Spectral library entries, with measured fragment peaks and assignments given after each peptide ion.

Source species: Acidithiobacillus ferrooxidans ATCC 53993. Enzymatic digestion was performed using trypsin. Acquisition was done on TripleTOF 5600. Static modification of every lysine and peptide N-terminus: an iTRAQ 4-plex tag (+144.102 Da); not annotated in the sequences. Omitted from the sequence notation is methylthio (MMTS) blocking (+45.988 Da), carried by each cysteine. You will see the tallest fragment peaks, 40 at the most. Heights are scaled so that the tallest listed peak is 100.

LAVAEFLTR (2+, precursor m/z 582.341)
110.070 10
120.079 10 Imm-F
145.109 15 whole tag
175.117 18 y1
230.196 10 a1
242.143 8
258.188 15
259.133 17
273.126 8
276.164 7 y2
291.211 21
300.154 7 internal VAE
301.202 9
329.229 21 b2
348.158 11
371.193 8 internal AVAE
372.215 8
389.251 7 y3
428.298 20 b3
439.223 9
442.271 10
444.187 9
459.229 7
470.233 8
499.328 14 b4
532.274 8
536.316 23 y4
560.299 7
585.326 7
603.314 7
628.382 26 b5
665.366 13 y5
715.356 9
736.392 41 y6
775.464 12
835.460 31 y7
906.508 71 y8
975.515 7
1019.586 100
1163.675 53
Chance of being right: 99%

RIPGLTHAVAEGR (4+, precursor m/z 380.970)
110.073 100 Imm-H
111.072 22
145.111 15 whole tag
158.092 34 y1-NH3
175.121 36 y1
198.103 20
201.103 22
215.117 22 y2-NH3
232.139 54 y2
265.170 16
284.181 43
288.206 16
291.219 51
315.208 20
341.202 15
362.255 16
369.272 29
386.267 29
398.238 20
415.254 18
416.266 25
432.214 64 y4
433.212 17
511.341 15 b3
511.371 16
529.316 19
531.304 20
551.349 36 b4-NH3
568.371 83 b4
602.329 19 y6
653.455 29
653.459 48 a5
681.459 38 b5
703.426 32
747.442 17
754.529 16
755.517 20
764.499 31 b6-H2O
782.493 28 b6
873.482 15
Chance of being right: 99%

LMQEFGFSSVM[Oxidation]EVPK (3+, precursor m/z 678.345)
110.069 15
120.079 35 Imm-F
136.073 15
145.107 18 whole tag
228.164 13
233.107 10
258.193 11 b1
274.137 10 internal SSV
291.214 50 y1
388.267 100 y2
405.240 10
424.209 12
447.222 10
471.304 13
487.338 17 y3
517.290 16 b3
519.312 10
533.284 11
598.346 22
602.337 20
618.343 10 a4
634.360 16
646.341 24 b4
658.355 18
662.335 23
702.374 11
711.366 10
726.384 12
747.433 17
790.409 11
793.411 11 b5
802.441 17
810.391 13
828.471 11
845.464 12 y6-NH3
845.526 13
850.417 19 b6
866.425 32
963.435 14
1013.528 11
Chance of being right: 95%

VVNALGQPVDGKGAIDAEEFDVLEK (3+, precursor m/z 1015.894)
145.111 48 whole tag
216.184 20 a1
244.181 40 b1
285.159 14
291.217 55 y1
343.245 33 b2
402.239 14 y2-H2O
420.254 46 y2
445.250 14 internal DGK
457.290 86 b3
500.329 20 a4
528.327 100 b4
533.342 39 y3
613.405 16
632.404 51 y4
641.402 57 b5
686.390 30
698.422 29 b6
715.469 18
741.445 16
747.444 24 y5
826.494 35 b7
894.502 19 y6
997.531 32
1023.559 17 y7
1067.600 21
1223.625 44 y9
1277.613 21
1338.660 23 y10
1376.678 15
1451.735 20 y11
1461.728 40
1560.749 23
1579.795 29 y13
1588.773 21
1771.967 28
1909.011 48 y15
2220.164 55 y18
2405.220 34 y20
2518.275 18
Chance of being right: 99%

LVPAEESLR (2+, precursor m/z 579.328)
145.109 32 whole tag
175.120 12 y1
230.201 13 a1
258.191 35 b1
287.218 13
291.218 10
315.208 25
330.131 10
362.232 10
375.225 16 y3
388.264 13
416.271 10
427.177 12 internal PAEE
428.285 31
431.274 9
444.248 10
504.270 10 y4
508.268 8
544.324 10
556.358 21
558.341 11
560.381 12
605.311 8
633.333 10
639.374 11
673.360 8
675.439 9
704.349 21 y6
709.366 10
713.489 11
759.416 9
784.385 27 y7-NH3
801.400 100 y7
855.515 22
900.487 34 y8
933.428 8
1013.567 51
1027.397 8
1157.675 20
1456.764 10
Chance of being right: 99%